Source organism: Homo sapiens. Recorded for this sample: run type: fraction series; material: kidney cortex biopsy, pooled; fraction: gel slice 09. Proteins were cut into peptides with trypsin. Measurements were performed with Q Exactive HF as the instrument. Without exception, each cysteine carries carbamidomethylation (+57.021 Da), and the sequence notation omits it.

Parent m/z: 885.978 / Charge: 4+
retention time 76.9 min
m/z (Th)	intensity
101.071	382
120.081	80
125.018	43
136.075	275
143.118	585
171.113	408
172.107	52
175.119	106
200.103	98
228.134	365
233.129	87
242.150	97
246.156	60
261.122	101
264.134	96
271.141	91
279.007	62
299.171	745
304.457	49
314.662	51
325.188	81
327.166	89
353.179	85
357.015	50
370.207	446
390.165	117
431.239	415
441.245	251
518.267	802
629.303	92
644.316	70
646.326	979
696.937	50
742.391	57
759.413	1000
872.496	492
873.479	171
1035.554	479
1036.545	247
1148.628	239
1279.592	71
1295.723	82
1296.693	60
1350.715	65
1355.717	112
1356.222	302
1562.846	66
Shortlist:
* AVQAAVQYPYEVGIKKEEELFLYLLQSGQAR (0.99)
Elemental formula: C163H254N40O48 | Explained intensity: 90% | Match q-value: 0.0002 | Stretches of unproven order: A1-V2, V6-Y8, P9-K16, E17-L20, G28-Q29
Ions assigned:
m/z 759.41: y7
m/z 646.33: y6
m/z 518.27: y5
m/z 299.17: b3
m/z 143.12: a2
m/z 872.50: y8
m/z 1035.55: y9
m/z 370.21: b4
m/z 431.24: y4
m/z 171.11: b2
m/z 101.07: imm. Q
m/z 228.13: internal-VQ
m/z 1356.22: y23^2+i
m/z 136.08: imm. Y
m/z 441.25: b5
m/z 1148.63: y10
m/z 873.48: b16^2
m/z 390.17: internal-PYE
m/z 1355.72: y23^2
m/z 175.12: y1
m/z 261.12: internal-YP
m/z 200.10: internal-QA
m/z 242.15: internal-LQ
m/z 629.30: y6-NH3
m/z 271.14: internal-QAA
m/z 233.13: internal-YP-CO
m/z 353.18: b4-NH3
m/z 1295.72: y11
m/z 120.08: imm. F
m/z 246.16: y2
m/z 742.39: y7-NH3
m/z 172.11: internal-QA-CO
m/z 314.66: y6-H2O^2